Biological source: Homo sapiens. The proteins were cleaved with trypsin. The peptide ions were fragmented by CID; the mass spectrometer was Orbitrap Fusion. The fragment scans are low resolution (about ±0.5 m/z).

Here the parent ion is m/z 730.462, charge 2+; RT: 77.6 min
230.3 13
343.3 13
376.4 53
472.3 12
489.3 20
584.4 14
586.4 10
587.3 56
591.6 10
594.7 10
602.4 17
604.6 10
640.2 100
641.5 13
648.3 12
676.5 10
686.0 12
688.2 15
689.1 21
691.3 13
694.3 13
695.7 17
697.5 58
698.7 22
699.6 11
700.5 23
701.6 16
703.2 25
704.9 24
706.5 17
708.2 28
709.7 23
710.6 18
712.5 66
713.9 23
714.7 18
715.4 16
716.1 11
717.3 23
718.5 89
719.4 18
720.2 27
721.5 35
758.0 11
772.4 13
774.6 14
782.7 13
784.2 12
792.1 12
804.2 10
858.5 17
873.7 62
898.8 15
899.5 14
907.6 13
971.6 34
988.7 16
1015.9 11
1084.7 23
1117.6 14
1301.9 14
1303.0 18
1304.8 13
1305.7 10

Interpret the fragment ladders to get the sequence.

The neutral mass calculated from the precursor m/z 730.462 and charge 2+ is 1458.909 Da.

y series, C-terminal end first, starting from the mass of water plus a proton (19.018):
y1 376.4: +357.4 = K(+229.16)
y2 489.3: +112.9 = L/I
y3 602.4: +113.1 = L/I
y5 873.7: +271.3 = possibly D + R
y6 988.7: +115.0 = D
y7 1117.6: +128.9 = E
Going from the last y ion to the whole peptide (MH+): 342.3 = L/I with the terminal +229.16

Starting from a proton (1.007), the b series reads from the N-terminus:
b1 343.3: +342.3 = L/I with the terminal +229.16
b2 472.3: +129.0 = E
b3 587.3: +115.0 = D
b5 858.5: +271.2 = possibly D + R
b6 971.6: +113.1 = L/I
b7 1084.7: +113.1 = L/I
From: last b ion; to: whole peptide (MH+ - H2O); difference: 357.2 = K(+229.16)

Reading, N- to C-terminus: [+229.1629]-LED[gap 271.2]LLK[+229.1629] (unresolved stretches are given as masses). L stands for leucine or isoleucine, which have the same mass.

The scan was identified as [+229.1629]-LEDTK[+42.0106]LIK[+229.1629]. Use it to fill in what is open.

TK[+42.0106] weighs 271.153, for the gap of 271.2.
Total: 1458.906 Da calculated, 1458.909 Da from the precursor.

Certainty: 0.99
Annotation:
y1	376.4
y2	489.3
y3	602.4
y5	873.7
y6	988.7
y7	1117.6
b1	343.3
b2	472.3
b3	587.3
b5	858.5
b6	971.6
b7	1084.7
y3-H2O	584.4
precursor-H2O++	721.5